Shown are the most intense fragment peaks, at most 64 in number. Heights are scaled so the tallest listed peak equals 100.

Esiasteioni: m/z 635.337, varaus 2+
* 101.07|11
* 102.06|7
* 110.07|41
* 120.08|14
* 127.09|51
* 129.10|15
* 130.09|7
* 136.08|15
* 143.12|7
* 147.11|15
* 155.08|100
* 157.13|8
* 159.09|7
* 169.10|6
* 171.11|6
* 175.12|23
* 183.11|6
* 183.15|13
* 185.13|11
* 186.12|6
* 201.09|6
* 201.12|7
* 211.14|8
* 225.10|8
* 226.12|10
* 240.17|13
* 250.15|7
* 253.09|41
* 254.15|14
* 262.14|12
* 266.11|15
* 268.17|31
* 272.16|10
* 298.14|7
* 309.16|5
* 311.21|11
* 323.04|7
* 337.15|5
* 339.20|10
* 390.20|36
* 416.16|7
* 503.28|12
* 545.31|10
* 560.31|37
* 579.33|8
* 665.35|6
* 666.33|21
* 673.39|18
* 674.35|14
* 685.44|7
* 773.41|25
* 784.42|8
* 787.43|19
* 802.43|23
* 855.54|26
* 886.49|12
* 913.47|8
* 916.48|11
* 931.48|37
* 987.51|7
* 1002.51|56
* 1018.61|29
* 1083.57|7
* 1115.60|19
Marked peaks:
147.11 y1
262.14 y2
390.20 y4
503.28 y5
560.31 y6
673.39 y7
802.43 y8
931.48 y9
1002.51 y10
1115.60 y11
155.08 b2
268.17 b3
339.20 b4
129.10 y1-H2O
130.09 y1-NH3
784.42 y8-H2O
913.47 y9-H2O
250.15 b3-H2O
127.09 a2
240.17 a3
311.21 a4
143.12 internal-LG-CO
157.13 internal-LA-CO
171.11 internal-LG
183.15 internal-PL-CO
185.13 internal-LA
201.09 internal-AE
211.14 internal-PL
102.06 Imm-E
Shortlist:
  GPLAEELGIGADK | 0.99
Modifications: none; Chemical formula: C55H92N14O20; Intensity explained: 56%; Bonds covered: 10 of 12; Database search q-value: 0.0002; Stretches of unproven order: G1-P2, G10-A11

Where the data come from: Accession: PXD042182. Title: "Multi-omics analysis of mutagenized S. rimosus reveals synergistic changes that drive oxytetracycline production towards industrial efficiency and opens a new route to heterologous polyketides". The biological material was derived from Streptomyces rimosus subsp. rimosus. The sample: material: cells. For digestion, trypsin was used. The experiment used Q Exactive HF as its mass spectrometer. These are deconvoluted peaks, so an ion of higher charge, the precursor included, can appear at its 1+ m/z.